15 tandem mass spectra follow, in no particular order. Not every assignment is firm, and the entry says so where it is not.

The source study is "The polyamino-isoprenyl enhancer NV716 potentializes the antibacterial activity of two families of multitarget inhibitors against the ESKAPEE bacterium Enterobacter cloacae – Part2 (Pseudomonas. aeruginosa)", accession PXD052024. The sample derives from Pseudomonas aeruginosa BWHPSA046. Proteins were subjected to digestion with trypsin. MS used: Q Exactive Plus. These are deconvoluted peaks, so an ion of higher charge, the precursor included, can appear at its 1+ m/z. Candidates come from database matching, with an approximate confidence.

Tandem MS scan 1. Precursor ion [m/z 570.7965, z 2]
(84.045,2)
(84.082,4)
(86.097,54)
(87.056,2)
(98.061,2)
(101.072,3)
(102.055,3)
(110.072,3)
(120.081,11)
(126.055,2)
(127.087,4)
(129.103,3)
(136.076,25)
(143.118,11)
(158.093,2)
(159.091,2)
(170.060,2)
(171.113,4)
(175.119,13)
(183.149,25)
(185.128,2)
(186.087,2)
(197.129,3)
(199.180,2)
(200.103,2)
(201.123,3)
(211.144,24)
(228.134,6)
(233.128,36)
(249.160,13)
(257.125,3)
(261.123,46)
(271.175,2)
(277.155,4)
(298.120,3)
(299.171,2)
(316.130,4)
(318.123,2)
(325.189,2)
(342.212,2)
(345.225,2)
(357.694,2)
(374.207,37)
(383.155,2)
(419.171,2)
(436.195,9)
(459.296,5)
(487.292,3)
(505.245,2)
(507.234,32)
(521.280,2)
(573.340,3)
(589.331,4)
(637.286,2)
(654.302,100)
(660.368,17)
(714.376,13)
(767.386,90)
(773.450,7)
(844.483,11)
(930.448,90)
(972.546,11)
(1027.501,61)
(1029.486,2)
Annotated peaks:
175.119 → y1
436.195 → y3
507.234 → y4
654.302 → y5
767.386 → y6
930.448 → y7
1027.501 → y8
211.144 → b2
374.207 → b3
487.292 → b4
158.093 → y1-NH3
318.123 → y2-NH3
419.171 → y3-NH3
505.245 → y8-H2O(2+)
183.149 → a2
459.296 → a4
233.128 → internal PY-CO
249.160 → internal YL-CO
261.123 → internal PY
277.155 → internal YL
86.097 → immonium L/I
120.081 → immonium F
136.076 → immonium Y
Proposed peptide: LPYLFATC[Carbamidomethyl]R
Estimated probability: 99%

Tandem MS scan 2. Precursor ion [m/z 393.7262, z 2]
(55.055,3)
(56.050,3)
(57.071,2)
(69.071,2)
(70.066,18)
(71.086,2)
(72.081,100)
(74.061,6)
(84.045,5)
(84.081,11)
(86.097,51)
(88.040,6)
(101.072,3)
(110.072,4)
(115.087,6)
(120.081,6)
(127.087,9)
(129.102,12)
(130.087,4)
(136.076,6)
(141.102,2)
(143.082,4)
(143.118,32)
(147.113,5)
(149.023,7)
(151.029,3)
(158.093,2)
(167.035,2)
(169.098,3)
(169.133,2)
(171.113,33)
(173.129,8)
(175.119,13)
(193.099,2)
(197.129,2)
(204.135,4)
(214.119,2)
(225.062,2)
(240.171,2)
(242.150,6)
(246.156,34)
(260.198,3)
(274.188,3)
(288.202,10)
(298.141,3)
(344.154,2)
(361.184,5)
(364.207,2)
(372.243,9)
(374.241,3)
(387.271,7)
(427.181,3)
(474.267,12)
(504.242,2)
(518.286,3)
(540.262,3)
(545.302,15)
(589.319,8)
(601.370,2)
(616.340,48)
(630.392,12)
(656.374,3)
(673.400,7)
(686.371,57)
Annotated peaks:
175.119 → y1
246.156 → y2
361.184 → y3
474.267 → y4
545.302 → y5
616.340 → y6
171.113 → b2
242.150 → b3
158.093 → y1-NH3
344.154 → y3-NH3
143.118 → a2
115.087 → internal AA-CO
143.082 → internal AA
214.119 → internal AAA
72.081 → immonium V
86.097 → immonium L/I
88.040 → immonium D
Proposed peptide: VAAAIDAR
Estimated probability: 99%

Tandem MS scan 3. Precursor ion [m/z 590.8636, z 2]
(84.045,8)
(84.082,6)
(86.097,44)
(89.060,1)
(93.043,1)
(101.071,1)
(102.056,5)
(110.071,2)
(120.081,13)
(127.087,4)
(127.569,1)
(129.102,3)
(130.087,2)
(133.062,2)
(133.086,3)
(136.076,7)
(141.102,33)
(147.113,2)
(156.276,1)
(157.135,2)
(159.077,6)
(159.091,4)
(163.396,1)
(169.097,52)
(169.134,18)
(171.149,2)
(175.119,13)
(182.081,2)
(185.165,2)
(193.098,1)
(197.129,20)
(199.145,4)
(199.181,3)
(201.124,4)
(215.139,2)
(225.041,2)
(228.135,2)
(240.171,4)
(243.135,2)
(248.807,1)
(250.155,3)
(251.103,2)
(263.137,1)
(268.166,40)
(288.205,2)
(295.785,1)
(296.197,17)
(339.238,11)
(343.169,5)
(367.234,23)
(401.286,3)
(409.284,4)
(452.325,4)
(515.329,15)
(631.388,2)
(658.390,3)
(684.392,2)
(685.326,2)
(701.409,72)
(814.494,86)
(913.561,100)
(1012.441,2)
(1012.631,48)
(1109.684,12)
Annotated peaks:
175.119 → y1
288.205 → y2
401.286 → y3
515.329 → y4
701.409 → y5
814.494 → y6
913.561 → y7
1012.631 → y8
1109.684 → y9
169.097 → b2
268.166 → b3
367.234 → b4
250.155 → b3-H2O
141.102 → a2
240.171 → a3
339.238 → a4
169.134 → internal PV-CO
171.149 → internal VV-CO
197.129 → internal PV
199.145 → internal VV
228.135 → internal NL
296.197 → internal PVV
409.284 → internal PVVI
86.097 → immonium L/I
159.091 → immonium W
Proposed peptide: APVVIWNLLR
Estimated probability: 99%

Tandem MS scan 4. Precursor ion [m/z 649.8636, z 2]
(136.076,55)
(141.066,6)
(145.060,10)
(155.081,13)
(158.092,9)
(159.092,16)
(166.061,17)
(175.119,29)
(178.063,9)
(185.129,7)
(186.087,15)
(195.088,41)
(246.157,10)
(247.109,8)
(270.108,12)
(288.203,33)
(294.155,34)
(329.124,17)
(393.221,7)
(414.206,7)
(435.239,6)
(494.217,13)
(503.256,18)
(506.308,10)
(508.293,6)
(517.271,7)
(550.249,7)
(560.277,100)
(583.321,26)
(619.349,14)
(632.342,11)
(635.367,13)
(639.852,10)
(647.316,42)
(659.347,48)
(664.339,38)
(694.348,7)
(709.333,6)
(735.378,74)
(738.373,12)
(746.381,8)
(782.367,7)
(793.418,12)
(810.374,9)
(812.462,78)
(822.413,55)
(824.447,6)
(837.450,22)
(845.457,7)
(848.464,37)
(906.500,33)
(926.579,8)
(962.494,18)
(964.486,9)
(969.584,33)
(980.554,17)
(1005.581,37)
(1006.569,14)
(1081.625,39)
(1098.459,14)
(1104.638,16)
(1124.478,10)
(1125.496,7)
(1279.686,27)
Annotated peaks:
175.119 → y1
508.293 → y4
694.348 → y6
793.418 → y7
906.500 → y8
1005.581 → y9
1104.638 → y10
195.088 → b2
294.155 → b3
393.221 → b4
506.308 → b5
158.092 → y1-NH3
136.076 → immonium Y
Proposed peptide: GHVVLVADLYGR
Estimated probability: 99%

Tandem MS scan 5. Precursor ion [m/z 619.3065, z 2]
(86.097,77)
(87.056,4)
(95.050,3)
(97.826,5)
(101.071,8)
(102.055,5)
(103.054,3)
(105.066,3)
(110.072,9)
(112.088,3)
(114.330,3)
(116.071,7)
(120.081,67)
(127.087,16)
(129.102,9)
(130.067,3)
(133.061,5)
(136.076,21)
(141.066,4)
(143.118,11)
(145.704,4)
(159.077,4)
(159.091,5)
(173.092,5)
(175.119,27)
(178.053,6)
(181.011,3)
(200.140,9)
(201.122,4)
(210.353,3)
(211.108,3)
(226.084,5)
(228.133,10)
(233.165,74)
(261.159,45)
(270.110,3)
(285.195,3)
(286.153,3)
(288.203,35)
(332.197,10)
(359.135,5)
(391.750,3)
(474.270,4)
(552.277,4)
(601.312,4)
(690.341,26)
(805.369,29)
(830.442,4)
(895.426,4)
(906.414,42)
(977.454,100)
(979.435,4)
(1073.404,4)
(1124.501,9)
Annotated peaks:
175.119 → y1
288.203 → y2
474.270 → y4
690.341 → y6
805.369 → y7
906.414 → y8
977.454 → y9
261.159 → b2
332.197 → b3
233.165 → a2
173.092 → internal AT
86.097 → immonium L/I
102.055 → immonium E
112.088 → immonium R-NH3
120.081 → immonium F
Proposed peptide: LFATDSEADLR
Estimated probability: 99%

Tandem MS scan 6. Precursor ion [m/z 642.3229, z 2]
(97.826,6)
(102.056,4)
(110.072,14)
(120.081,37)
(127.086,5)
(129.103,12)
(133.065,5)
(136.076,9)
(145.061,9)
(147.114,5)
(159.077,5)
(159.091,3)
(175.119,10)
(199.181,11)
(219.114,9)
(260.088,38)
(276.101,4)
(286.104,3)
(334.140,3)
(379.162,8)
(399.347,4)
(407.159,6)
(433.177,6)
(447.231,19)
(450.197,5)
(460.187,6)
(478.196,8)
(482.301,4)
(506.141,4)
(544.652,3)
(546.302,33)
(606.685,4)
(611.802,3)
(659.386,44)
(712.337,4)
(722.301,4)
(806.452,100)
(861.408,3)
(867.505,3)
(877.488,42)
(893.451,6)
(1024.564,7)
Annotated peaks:
175.119 → y1
447.231 → y4
546.302 → y5
659.386 → y6
806.452 → y7
877.488 → y8
1024.564 → y9
145.061 → b2
260.088 → b3
407.159 → b4
478.196 → b5
460.187 → b5-H2O
379.162 → a4
450.197 → a5
159.077 → internal AS
219.114 → internal FA
334.140 → internal DFA
120.081 → immonium F
Proposed peptide: SGDFAFLVNASR
Estimated probability: 99%

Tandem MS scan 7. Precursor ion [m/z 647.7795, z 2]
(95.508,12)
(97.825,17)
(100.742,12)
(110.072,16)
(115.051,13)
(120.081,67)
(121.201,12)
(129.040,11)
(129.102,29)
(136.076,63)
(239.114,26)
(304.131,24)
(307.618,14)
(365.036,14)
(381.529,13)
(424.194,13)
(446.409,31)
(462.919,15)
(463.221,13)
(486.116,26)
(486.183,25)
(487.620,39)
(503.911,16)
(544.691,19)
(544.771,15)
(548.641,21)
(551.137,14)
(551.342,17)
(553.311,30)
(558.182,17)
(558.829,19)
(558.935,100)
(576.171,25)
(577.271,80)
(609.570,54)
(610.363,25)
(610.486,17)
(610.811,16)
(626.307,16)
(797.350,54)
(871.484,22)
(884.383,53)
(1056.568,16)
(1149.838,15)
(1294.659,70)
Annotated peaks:
463.221 → y5
577.271 → y6
110.072 → immonium H
Proposed peptide: QHHGEENGGSSR
Estimated probability: 60%
Other candidates: something unlisted 40%

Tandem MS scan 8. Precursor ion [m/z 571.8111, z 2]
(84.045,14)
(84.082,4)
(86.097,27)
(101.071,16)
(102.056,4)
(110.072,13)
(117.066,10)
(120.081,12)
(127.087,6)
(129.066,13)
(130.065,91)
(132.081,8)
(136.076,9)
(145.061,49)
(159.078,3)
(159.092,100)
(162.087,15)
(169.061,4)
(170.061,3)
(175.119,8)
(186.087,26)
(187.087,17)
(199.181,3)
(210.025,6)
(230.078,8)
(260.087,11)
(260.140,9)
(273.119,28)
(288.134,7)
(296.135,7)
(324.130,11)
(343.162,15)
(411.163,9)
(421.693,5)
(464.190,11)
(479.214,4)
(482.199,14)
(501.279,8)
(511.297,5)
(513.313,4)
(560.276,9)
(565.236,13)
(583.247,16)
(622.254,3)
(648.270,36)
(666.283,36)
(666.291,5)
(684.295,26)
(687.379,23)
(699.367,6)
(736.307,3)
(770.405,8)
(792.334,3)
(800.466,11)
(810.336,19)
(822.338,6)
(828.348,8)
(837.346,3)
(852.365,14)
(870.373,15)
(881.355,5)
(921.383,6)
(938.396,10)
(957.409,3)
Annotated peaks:
175.119 → y1
501.279 → y5
687.379 → y7
800.466 → y8
230.078 → b2
343.162 → b3
86.097 → immonium L/I
Proposed peptide: NDLISVPAGTR
Estimated probability: 90%

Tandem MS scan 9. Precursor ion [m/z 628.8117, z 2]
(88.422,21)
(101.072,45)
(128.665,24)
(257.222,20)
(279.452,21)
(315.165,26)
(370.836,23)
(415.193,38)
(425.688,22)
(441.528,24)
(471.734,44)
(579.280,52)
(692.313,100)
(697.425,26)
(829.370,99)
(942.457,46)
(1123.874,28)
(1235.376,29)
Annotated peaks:
692.313 → y6
829.370 → y7
415.193 → y7(2+)
942.457 → y8
471.734 → y8(2+)
579.280 → y10(2+)
315.165 → b3
101.072 → immonium Q
Proposed peptide: VSQLHSQC[Carbamidomethyl]AAR
Estimated probability: 90%

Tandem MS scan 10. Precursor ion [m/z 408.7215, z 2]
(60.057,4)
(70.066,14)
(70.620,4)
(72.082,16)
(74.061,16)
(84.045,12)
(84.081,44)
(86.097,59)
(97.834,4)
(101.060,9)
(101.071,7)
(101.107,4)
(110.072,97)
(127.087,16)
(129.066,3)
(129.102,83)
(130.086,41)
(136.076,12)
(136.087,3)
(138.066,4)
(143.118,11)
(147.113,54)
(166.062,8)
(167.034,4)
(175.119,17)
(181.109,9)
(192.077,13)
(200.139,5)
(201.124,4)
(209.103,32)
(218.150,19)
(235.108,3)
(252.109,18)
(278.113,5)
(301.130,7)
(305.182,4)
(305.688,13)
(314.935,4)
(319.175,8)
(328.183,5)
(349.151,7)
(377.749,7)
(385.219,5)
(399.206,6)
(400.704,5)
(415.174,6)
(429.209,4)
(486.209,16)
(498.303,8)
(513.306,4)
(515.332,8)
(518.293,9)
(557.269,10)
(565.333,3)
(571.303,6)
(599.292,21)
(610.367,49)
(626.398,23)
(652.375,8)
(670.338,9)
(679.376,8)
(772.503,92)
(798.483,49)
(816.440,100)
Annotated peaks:
147.113 → y1
218.150 → y2
565.333 → y5
679.376 → y6
252.109 → b2
415.174 → b3
486.209 → b4
599.292 → b5
129.102 → y1-H2O
130.086 → y1-NH3
200.139 → y2-H2O
201.124 → y2-NH3
816.440 → precursor
349.151 → internal NYA
84.081 → immonium K-NH3
86.097 → immonium L/I
101.107 → immonium K
110.072 → immonium H
136.076 → immonium Y
Proposed peptide: HNYALAK
Estimated probability: 99%

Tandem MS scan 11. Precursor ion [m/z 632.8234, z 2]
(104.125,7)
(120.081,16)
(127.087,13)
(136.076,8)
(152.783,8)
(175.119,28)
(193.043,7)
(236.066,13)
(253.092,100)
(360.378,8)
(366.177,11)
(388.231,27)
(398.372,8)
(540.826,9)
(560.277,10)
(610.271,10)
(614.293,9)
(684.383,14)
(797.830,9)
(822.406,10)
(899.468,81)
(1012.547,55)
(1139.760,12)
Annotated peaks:
175.119 → y1
684.383 → y6
899.468 → y9
1012.547 → y10
253.092 → b2
366.177 → b3
Proposed peptide: DHIGGTAPNQVR
Estimated probability: 90%

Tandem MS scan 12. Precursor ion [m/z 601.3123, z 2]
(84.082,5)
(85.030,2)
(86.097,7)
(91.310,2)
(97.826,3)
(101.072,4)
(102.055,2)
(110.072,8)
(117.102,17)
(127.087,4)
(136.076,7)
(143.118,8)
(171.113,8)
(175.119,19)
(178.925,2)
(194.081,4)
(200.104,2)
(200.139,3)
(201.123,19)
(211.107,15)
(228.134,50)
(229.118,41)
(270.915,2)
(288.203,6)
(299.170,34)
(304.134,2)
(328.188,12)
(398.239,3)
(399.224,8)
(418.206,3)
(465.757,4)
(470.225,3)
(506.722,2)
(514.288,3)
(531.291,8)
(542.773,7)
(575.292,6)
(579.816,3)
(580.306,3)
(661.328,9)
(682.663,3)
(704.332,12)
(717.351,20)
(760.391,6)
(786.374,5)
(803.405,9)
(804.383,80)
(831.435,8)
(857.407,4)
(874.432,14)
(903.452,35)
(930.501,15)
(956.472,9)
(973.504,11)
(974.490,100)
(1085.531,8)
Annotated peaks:
175.119 → y1
418.206 → y4
531.291 → y5
717.351 → y7
804.383 → y8
903.452 → y9
974.490 → y10
228.134 → b2
299.170 → b3
398.239 → b4
786.374 → y8-H2O
956.472 → y10-H2O
1085.531 → y11-NH3
542.773 → y11-H2O(2+)
211.107 → b2-NH3
200.139 → a2
143.118 → internal AV-CO
171.113 → internal AV
200.104 → internal QA
86.097 → immonium L/I
101.072 → immonium Q
102.055 → immonium E
Proposed peptide: VQAVSGEIGGER
Estimated probability: 99%

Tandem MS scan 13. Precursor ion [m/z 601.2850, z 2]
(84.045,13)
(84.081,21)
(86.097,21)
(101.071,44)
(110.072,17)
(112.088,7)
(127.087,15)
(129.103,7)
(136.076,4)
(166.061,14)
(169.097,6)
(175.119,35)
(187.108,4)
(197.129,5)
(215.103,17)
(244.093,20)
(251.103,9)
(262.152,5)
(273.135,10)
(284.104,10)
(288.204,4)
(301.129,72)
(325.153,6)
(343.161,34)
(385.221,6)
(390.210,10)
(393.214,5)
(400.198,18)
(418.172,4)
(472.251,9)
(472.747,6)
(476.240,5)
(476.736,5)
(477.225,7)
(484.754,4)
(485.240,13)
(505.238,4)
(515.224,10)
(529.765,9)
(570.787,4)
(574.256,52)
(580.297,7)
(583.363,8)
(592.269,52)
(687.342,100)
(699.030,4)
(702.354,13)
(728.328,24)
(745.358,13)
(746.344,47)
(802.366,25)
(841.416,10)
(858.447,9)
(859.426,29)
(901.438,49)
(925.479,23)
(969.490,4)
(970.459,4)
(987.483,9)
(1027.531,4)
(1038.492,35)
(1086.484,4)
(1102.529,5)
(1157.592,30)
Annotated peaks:
175.119 → y1
262.152 → y2
687.342 → y6
802.366 → y7
901.438 → y8
1038.492 → y9
301.129 → b2
400.198 → b3
515.224 → b4
273.135 → a2
187.108 → internal VD-CO
215.103 → internal VD
84.045 → immonium E-H2O
101.071 → immonium Q
110.072 → immonium H
112.088 → immonium R-NH3
136.076 → immonium Y
Proposed peptide: YHVDPEQASR
Estimated probability: 99%

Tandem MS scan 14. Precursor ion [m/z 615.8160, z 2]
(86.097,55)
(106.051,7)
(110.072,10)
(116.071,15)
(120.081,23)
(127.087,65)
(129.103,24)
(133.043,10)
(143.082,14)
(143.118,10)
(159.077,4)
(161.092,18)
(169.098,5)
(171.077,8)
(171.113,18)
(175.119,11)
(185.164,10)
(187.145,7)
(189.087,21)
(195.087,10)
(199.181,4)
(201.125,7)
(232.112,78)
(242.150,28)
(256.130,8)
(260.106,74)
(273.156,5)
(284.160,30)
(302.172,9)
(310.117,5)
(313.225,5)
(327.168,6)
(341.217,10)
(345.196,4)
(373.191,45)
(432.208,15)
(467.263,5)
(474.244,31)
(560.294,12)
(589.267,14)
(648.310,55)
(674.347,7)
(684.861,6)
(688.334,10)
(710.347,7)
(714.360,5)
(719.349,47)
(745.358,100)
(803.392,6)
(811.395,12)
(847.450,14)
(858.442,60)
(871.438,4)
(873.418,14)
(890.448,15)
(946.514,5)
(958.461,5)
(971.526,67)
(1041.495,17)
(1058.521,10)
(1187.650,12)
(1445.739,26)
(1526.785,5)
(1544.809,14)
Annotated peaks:
175.119 → y1
474.244 → y4
589.267 → y5
688.334 → y6
745.358 → y7
858.442 → y8
971.526 → y9
260.106 → b2
373.191 → b3
133.043 → a1
232.112 → a2
345.196 → a3
143.118 → internal LG-CO
171.113 → internal LG
86.097 → immonium L/I
Proposed peptide: C[Carbamidomethyl]VLLGVDGNQR
Estimated probability: 99%

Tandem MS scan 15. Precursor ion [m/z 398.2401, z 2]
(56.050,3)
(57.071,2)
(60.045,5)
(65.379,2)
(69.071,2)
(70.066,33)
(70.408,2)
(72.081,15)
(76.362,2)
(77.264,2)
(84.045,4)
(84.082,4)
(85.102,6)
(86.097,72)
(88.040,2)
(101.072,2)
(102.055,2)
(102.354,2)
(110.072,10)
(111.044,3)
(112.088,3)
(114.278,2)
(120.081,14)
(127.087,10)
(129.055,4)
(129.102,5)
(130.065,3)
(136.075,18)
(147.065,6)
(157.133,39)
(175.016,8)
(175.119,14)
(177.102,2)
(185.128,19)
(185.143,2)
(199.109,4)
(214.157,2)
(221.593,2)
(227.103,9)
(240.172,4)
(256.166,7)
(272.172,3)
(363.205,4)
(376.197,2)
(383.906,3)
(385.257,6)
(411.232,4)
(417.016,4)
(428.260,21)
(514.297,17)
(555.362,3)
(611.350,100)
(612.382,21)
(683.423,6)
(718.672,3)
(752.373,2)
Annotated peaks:
175.119 → y1
272.172 → y2
385.257 → y3
514.297 → y4
611.350 → y5
185.128 → b2
157.133 → a2
199.109 → internal PE-CO
227.103 → internal PE
70.066 → immonium P
84.045 → immonium E-H2O
86.097 → immonium L/I
102.055 → immonium E
112.088 → immonium R-NH3
Proposed peptide: AIPELPR
Estimated probability: 70%
Other candidates: AIPEIPR 25%
I/L variants: identical fragment masses.